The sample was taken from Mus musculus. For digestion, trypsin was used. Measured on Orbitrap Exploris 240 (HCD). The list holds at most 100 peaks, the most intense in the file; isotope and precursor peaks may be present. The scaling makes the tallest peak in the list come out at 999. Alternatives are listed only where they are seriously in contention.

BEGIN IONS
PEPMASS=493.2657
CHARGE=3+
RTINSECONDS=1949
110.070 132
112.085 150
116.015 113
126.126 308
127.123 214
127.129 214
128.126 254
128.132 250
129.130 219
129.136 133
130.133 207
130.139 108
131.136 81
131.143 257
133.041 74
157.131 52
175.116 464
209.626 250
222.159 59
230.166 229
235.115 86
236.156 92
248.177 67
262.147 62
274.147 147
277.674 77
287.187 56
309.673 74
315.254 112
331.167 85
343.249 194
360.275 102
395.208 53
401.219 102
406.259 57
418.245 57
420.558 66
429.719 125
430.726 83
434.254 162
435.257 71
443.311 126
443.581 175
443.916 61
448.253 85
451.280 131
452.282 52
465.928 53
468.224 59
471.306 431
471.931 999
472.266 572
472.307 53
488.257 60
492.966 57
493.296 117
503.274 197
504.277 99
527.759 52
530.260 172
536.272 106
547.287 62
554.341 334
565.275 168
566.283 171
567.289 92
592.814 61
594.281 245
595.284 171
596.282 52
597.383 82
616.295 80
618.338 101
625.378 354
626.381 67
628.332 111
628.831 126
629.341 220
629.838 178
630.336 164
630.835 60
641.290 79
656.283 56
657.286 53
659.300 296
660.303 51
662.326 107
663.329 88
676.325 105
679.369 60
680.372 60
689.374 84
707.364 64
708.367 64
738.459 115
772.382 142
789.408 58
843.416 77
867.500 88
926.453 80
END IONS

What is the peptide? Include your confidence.
[TMT6plex]-LQM[Oxidation]ALEESRR
Match probability: 0.99

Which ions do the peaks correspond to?
471.931	prec-CH4SO³⁺
472.266	prec-CH4SO³⁺ iso1
175.116	y1
471.306	b2
625.378	b4-CH4SO
554.341	b3-CH4SO
126.126	reporter
659.300	y5-NH3
131.143	reporter
128.126	reporter
128.132	reporter
209.626	y3²⁺
230.166	cleaved tag
129.130	reporter
127.123	reporter
127.129	reporter
130.133	reporter
343.249	b1
530.260	y4-NH3
112.085	imm. R-NH3
274.147	y4²⁺
772.382	y6-NH3
129.136	reporter
443.311	a2
738.459	b5-CH4SO
315.254	a1
130.139	reporter
676.325	y5
401.219	y3-NH3
618.338	b3
867.500	b6-CH4SO
689.374	b4
131.136	reporter
843.416	y7-NH3
626.381	b4-CH4SO iso1
547.287	y4
789.408	y6
418.245	y3
395.208	y6²⁺
472.307	b2 iso1
660.303	y5-NH3 iso1